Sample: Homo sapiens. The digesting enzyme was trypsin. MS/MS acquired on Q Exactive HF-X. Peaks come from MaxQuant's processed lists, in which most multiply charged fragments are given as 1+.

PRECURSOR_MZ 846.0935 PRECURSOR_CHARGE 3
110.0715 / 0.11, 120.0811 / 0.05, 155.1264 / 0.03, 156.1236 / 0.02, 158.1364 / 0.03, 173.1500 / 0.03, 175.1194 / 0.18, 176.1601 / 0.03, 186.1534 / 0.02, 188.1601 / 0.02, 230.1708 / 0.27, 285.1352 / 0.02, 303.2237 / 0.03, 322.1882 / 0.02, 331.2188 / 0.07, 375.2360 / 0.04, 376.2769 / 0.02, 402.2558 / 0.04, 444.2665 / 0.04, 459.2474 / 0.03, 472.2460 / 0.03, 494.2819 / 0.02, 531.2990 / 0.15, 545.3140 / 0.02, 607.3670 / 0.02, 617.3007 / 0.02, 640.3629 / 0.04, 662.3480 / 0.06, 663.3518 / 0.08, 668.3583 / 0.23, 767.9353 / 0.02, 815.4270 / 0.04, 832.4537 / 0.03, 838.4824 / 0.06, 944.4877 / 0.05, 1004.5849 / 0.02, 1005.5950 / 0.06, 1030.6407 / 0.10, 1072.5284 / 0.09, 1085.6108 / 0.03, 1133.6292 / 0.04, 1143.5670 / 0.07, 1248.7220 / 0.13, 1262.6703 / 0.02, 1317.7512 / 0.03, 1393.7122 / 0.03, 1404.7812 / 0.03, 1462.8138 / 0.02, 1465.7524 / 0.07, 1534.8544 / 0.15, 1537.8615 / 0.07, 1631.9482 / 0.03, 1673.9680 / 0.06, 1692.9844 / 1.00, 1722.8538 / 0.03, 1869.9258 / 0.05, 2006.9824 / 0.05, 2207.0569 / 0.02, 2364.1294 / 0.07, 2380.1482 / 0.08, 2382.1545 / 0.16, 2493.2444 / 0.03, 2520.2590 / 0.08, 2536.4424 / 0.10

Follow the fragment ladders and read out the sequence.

The 3+ precursor at m/z 846.0935 corresponds to a neutral mass of 2535.259 Da.

y ions read from the C-terminal end; the starting point is water plus a proton (19.018):
y1 175.1194: +156.1016 = R
y2 322.1882: +147.0688 = F
y3 459.2474: +137.0592 = H
y? 1004.5849: +545.3375 = a stretch of undetermined residues
y? 1133.6292: +129.0443 = E
y? 1262.6703: +129.0411 = E
y? 1393.7122: +131.0419 = M
Last y -> MH+ (whole peptide): 1142.55 = a stretch of undetermined residues

b series, N-terminal residue first, counted from a proton (1.007):
b1 331.2188: +330.2115 = T with the terminal +229.16
b2 402.2558: +71.0370 = A
b3 531.2990: +129.0432 = E
b4 668.3583: +137.0593 = H
b5 815.4270: +147.0687 = F
b7 1072.5284: +257.1014 = a mass that would fit A + W, or C(+57.02) + P, or E + Q
b8 1143.5670: +71.0386 = A

Together the steps give [+229.1629]-TAEHF{257.1014}AMEE{545.3375}HFR, with each open stretch written as its mass.

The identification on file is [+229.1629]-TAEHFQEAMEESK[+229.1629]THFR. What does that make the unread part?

The gap of 257.1014 is QE, calculated 257.101.
The gap of 545.3375 is SK[+229.1629]T, calculated 545.338.
Total: 2535.258 Da calculated, 2535.259 Da from the precursor.

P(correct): 0.99
Peaks accounted for: y1+ (175.1194), y2+ (322.1882), y3+ (459.2474), y6+ (1004.5849), y7+ (1133.6292), y8+ (1262.6703), y9+ (1393.7122), b1+ (331.2188), b2+ (402.2558), b3+ (531.2990), b4+ (668.3583), b5+ (815.4270), b6++ (472.2460), b7+ (1072.5284), b8+ (1143.5670), y6-NH3++ (494.2819), a1+ (303.2237), a4+ (640.3629), immonium H (110.0715), immonium F (120.0811), cleaved tag (230.1708)